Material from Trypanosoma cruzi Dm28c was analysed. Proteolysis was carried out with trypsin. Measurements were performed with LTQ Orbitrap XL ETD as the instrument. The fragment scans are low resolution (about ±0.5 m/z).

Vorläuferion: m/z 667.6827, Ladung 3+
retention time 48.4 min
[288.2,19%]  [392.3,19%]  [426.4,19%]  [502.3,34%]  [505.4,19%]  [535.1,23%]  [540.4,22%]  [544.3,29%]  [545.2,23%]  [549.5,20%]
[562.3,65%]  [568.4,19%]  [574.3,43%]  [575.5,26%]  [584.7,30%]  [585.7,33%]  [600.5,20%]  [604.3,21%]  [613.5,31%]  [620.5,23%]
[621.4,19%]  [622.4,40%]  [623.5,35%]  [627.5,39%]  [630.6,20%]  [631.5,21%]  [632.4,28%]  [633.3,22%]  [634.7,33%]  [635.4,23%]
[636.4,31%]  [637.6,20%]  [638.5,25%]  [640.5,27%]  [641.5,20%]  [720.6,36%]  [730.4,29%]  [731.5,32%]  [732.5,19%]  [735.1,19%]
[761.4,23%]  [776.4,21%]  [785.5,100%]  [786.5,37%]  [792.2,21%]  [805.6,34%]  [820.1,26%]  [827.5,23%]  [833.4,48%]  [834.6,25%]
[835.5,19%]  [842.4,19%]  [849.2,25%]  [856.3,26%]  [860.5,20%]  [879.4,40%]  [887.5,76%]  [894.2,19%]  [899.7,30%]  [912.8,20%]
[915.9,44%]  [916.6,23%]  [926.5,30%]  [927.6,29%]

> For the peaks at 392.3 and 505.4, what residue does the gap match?
The peaks are 113.1 apart, matching leucine or isoleucine (L/I) with residue mass 113.1.

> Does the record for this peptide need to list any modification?
Yes. To be listed: oxidation on M11.

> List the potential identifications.
AVSEEHLIAAM[Oxidation]GLTGLSTGK 99%

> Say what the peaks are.
562.3,y6
833.4,y9
915.9,y18^2
879.4,b8
720.6,b14^2
805.6,b16^2
613.5,b12^2
584.7,b11^2
899.7,b18^2
849.2,b17^2
834.6,y9 iso1
776.4,y8
505.4,y5
392.3,y4

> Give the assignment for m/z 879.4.
At m/z 879.4 the ion is b8, which denotes the first 8 residues (AVSEEHLI), charge 1+.